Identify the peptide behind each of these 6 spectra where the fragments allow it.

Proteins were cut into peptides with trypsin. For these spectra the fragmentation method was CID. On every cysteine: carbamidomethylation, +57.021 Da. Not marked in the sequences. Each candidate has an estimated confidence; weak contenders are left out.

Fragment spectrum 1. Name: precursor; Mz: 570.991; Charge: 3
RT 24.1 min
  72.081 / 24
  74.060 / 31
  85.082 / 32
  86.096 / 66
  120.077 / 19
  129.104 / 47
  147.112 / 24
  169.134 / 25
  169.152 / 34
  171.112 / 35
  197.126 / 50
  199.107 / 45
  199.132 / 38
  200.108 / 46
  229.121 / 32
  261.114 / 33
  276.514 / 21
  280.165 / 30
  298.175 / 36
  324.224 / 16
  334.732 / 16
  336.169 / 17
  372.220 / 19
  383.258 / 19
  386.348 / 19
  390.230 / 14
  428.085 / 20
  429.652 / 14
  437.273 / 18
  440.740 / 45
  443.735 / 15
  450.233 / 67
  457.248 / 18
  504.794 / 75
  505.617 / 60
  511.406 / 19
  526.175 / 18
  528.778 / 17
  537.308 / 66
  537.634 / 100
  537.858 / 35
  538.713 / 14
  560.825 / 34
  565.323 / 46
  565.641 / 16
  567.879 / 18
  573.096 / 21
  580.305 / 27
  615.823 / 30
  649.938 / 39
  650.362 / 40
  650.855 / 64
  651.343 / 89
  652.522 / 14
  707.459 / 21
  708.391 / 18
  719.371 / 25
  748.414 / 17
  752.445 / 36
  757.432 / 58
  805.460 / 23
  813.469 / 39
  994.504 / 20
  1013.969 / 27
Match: TPVLAAFLHGISN(deam)NKK
Reliability: very weak
Next best: TPVLAAFLHGISNN(deam)KK (very weak)
Peak labels, assuming the first: 86.096 is immonium L/I, 537.308 is y15+++, 650.855 is y12++, 129.104 is y1-H2O, 565.323 is precursor-NH3+++, 440.740 is y8-H2O++, 199.107 is b2, 298.175 is b3, 171.112 is a2, 560.825 is b11++, 74.060 is y1++, 280.165 is b3-H2O, 147.112 is y1, 72.081 is immonium V, 805.460 is y15++, 372.220 is y3-NH3, 748.414 is y14-NH3++

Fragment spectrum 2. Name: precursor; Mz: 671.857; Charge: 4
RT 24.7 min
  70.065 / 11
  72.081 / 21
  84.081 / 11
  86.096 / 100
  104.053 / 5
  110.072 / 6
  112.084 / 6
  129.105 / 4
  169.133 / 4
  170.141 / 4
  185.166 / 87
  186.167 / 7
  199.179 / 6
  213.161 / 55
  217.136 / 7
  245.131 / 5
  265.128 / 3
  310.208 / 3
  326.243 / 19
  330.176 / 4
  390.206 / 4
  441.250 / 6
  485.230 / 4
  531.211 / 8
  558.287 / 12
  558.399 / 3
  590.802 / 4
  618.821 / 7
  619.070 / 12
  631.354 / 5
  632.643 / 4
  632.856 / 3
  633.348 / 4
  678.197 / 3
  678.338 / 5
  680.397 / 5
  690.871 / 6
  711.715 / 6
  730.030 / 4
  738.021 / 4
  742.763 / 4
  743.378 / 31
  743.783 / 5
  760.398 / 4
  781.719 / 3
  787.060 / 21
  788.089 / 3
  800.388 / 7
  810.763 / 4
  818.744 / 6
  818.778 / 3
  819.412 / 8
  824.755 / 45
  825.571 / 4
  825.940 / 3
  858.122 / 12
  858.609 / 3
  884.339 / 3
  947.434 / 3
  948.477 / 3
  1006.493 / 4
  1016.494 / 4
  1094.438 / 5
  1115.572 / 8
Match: IVLMPVHTDADIDKIQLEIQAGSR + a sodium ion in place of a proton (+21.982 Da) (site open)
Reliability: weak
Peak labels: 86.096 is immonium L/I, 185.166 is a2, 213.161 is b2, 824.755 is y22+++, 743.378 is y20+++, 72.081 is immonium V, 787.060 is y21+++, 326.243 is b3, 619.070 is y22++++ M+1, 70.065 is immonium P, 84.081 is immonium K-NH3, 217.136 is LM-CO internal, 186.167 is a2 M+1, 618.821 is y22++++, 441.250 is VLMP internal, 110.072 is immonium H, 631.354 is y6, 104.053 is immonium M, 245.131 is LM internal, 1016.494 is y18++, 760.398 is y7, 390.206 is y4

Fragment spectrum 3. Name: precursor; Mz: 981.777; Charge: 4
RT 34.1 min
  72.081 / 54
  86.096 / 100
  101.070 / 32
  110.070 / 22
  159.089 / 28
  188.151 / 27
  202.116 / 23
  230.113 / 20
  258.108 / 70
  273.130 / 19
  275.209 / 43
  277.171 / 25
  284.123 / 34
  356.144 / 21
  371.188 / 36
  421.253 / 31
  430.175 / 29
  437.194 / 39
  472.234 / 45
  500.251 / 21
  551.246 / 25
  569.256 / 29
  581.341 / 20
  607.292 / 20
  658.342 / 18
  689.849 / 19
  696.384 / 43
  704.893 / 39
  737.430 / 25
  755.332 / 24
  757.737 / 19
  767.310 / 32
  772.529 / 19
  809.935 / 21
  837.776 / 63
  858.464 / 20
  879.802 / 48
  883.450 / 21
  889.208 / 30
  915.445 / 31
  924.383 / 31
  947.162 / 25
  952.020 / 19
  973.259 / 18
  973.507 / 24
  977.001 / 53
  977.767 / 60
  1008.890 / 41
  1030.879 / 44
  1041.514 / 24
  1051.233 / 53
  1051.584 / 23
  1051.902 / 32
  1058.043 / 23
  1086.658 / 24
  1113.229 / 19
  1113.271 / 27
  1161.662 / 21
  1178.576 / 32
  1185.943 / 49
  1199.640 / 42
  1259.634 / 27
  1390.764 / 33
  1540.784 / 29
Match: QELTNWEIAQTVLVALHSSSPTQEVMEEATLIVKK via the M+1 peak
Reliability: moderate
Peak labels: 86.096 is immonium L/I, 258.108 is b2, 72.081 is immonium V, 1051.233 is y29+++, 977.001 is precursor-H2O++++, 472.234 is b4, 275.209 is y2, 371.188 is b3, 101.070 is a1, 421.253 is VALH internal, 569.256 is b5-NH3, 159.089 is immonium W, 1259.634 is b34+++, 1113.271 is y30+++, 755.332 is b6-NH3, 110.070 is immonium H, 500.251 is WEIA internal, 1161.662 is y10, 809.935 is y14++, 230.113 is a2, 858.464 is y15++, 581.341 is y10++, 772.529 is y7

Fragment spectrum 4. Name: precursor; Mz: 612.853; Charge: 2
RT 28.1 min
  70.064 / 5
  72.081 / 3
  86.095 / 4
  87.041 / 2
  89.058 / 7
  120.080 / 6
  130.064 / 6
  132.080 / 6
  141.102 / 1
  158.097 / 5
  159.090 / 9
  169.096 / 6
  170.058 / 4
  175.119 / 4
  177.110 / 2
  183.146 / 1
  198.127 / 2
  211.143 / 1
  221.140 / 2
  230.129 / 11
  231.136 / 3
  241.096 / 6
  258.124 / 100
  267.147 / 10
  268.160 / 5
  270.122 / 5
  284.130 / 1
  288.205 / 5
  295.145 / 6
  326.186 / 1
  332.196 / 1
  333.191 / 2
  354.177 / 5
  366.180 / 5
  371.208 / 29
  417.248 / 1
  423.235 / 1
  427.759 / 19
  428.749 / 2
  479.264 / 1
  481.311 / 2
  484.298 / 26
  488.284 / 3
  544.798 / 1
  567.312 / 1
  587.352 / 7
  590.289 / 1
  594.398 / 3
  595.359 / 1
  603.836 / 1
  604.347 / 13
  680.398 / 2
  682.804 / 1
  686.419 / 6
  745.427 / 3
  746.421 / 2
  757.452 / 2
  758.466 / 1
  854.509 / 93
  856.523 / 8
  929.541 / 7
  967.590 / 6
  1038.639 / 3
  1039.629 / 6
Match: WALPAVVAELR
Reliability: strong
Molecular formula: C58H93N15O14
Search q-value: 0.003
Specificity: one end was not made by the enzyme
Stretches of unproven order: none
Peak labels: 258.124 is b2, 854.509 is y8, 371.208 is b3, 484.298 is y9++, 427.759 is y8++, 604.347 is precursor-NH3++, 230.129 is a2, 159.090 is immonium W, 587.352 is y5, 967.590 is y9, 169.096 is PA internal, 686.419 is y6, 288.205 is y2, 70.064 is immonium P, 175.119 is y1, 86.095 is immonium L/I, 72.081 is immonium V, 488.284 is y4, 1038.639 is y10, 757.452 is y7, 417.248 is y3, 567.312 is PAVVAE internal, 211.143 is LP internal, 141.102 is PA-CO internal

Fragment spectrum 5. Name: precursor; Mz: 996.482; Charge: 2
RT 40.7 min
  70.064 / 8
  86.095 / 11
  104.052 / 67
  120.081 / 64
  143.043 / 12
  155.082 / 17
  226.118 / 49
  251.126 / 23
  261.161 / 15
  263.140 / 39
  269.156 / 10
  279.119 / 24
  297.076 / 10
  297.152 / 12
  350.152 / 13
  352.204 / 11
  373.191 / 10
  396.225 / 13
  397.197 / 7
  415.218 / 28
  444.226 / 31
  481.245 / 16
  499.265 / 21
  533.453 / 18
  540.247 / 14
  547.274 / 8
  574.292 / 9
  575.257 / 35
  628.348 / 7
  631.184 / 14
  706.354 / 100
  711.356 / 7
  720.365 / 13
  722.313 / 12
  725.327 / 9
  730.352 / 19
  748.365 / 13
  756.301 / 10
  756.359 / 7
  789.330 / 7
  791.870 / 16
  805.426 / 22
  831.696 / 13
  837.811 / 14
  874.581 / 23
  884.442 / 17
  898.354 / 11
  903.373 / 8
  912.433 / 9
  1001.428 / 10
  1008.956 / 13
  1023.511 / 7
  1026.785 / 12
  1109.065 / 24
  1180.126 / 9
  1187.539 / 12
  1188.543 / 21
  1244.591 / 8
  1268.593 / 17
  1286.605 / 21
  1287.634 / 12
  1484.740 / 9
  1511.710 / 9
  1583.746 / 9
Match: SVVEWFYEFVPGAAFML
Reliability: strong
Molecular formula: C99H134N18O24S
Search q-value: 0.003
Specificity: one end was not made by the enzyme
Stretches of unproven order: S1-E4, W5-F6, Y7-F9, P11-A13, A14-F15, M16-L17
Peak labels: 706.354 is y7, 104.052 is immonium M, 120.081 is immonium F, 226.118 is PGA internal, 263.140 is y2, 415.218 is b4, 805.426 is y8, 1286.605 is b10, 730.352 is b6-H2O, 1268.593 is b10-H2O, 481.245 is y4, 720.365 is a6, 350.152 is AFM internal, 748.365 is b6, 297.152 is PGAA internal, 1187.539 is b9, 86.095 is immonium L/I, 1511.710 is b13, 1244.591 is y11, 70.064 is immonium P

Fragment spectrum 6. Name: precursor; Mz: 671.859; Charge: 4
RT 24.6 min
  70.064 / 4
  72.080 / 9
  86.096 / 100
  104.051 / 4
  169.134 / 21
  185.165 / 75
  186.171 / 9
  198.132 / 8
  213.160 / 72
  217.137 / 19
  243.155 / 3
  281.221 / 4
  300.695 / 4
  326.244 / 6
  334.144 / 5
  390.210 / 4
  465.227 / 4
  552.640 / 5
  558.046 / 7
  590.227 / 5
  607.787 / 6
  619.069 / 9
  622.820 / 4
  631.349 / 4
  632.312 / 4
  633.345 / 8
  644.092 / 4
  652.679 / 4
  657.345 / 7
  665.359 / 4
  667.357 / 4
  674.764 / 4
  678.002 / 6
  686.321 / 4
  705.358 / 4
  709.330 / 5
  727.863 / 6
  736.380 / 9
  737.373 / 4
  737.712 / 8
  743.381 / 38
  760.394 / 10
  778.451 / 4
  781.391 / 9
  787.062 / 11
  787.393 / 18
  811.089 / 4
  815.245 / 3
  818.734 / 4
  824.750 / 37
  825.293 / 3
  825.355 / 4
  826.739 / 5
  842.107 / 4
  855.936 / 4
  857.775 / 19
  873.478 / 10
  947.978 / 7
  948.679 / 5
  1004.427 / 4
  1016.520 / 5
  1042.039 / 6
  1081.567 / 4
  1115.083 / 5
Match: IVLMPVHTDADIDKIQLEIQAGSR with a sodium ion in place of a proton (+21.982 Da); the site is not settled
Reliability: weak
Peak labels: 86.096 is immonium L/I, 185.165 is a2, 213.160 is b2, 743.381 is y20+++, 824.750 is y22+++, 857.775 is y23+++, 787.393 is y21+++ M+1, 787.062 is y21+++, 760.394 is y7, 873.478 is y8, 72.080 is immonium V, 947.978 is y17++, 326.244 is b3, 678.002 is y18+++, 607.787 is b11++, 1016.520 is y18++, 104.051 is immonium M, 70.064 is immonium P, 667.357 is precursor-H2O++++, 465.227 is MPVH internal, 631.349 is y6, 390.210 is y4, 632.312 is y17+++